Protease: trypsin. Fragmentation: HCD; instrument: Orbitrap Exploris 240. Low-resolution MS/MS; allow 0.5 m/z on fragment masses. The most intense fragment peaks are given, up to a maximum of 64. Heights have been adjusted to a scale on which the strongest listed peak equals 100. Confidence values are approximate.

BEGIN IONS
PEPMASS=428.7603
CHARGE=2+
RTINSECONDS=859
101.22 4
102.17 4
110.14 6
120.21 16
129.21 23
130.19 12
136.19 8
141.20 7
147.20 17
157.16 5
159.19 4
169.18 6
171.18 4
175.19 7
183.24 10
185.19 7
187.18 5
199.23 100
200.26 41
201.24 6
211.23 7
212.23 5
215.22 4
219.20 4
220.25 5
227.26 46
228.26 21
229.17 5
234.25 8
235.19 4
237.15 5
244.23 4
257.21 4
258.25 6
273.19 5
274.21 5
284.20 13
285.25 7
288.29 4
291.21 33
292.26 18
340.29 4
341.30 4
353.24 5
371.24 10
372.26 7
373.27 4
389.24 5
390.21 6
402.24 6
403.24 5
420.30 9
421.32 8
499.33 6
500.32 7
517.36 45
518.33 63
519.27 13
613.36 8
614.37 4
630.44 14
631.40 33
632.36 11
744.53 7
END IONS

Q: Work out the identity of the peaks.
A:
199.23 a2
227.26 b2
517.36 y5
291.21 y3
129.21 y1-18
147.20 y1
630.44 y6
420.30 y4
234.25 y2
613.36 y6-17
500.32 y5-17
402.24 y4-18
499.33 y5-18
273.19 y3-18
340.29 b3

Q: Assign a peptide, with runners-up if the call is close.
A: {"IILPEGSK": "99%"}

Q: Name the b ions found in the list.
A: b2 and b3.

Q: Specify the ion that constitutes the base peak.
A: Peak m/z 199.23 -> a2: the first 2 residues (II), charge 1+, minus CO.

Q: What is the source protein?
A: Dolichyl-diphosphooligosaccharide--protein glycosyltransferase subunit 1 (Rpn1, A0A7M6UGK8), residues 371 to 378.

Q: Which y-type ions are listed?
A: y1, y2, y3, y4, y5 and y6.